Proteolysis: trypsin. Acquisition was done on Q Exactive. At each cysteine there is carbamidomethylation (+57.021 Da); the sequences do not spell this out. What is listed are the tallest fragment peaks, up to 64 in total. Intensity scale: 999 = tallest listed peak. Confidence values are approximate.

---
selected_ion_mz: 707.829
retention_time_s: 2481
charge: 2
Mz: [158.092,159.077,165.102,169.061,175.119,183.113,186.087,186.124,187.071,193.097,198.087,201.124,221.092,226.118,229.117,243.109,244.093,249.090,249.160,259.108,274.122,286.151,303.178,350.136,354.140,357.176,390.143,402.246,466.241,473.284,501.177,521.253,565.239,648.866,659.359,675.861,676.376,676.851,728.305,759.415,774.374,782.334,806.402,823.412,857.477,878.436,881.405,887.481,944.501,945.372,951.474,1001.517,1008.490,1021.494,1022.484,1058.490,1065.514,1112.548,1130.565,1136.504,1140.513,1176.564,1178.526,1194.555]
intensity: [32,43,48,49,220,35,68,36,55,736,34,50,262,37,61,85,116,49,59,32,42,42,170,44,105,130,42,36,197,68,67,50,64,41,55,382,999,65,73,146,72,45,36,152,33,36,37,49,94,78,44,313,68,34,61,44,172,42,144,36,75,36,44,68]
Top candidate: GYEGGQM[Oxidation]PLYQR
Confidence: 99%
PTMs: oxidation on M7
Chemical formula: C61H91N17O20S
Theoretical neutral mass: 1413.6347 Da
Cleavages seen: 9 of 11
Precursor neutral mass: 1413.643 Da
Stretches of unproven order: G1-Y2, P8-L9
Fragment annotation: 158.092: y1-NH3 | 159.077: internal-EG-CO | 169.061: internal-EG-H2O | 175.119: y1 | 186.087: internal-GQ | 187.071: internal-EG | 193.097: a2 | 221.092: b2 | 243.109: internal-GGQ | 244.093: internal-EGG | 286.151: y2-NH3 | 303.178: y2 | 350.136: b3 | 390.143: internal-GGQM[Oxidation] | 466.241: y3 | 676.376: y5 | 759.415: y6-CH4SO | 823.412: y6 | 944.501: y8-CH4SO | 951.474: y7 | 1001.517: y9-CH4SO | 1008.490: y8 | 1065.514: y9 | 1130.565: y10-CH4SO | 1194.555: y10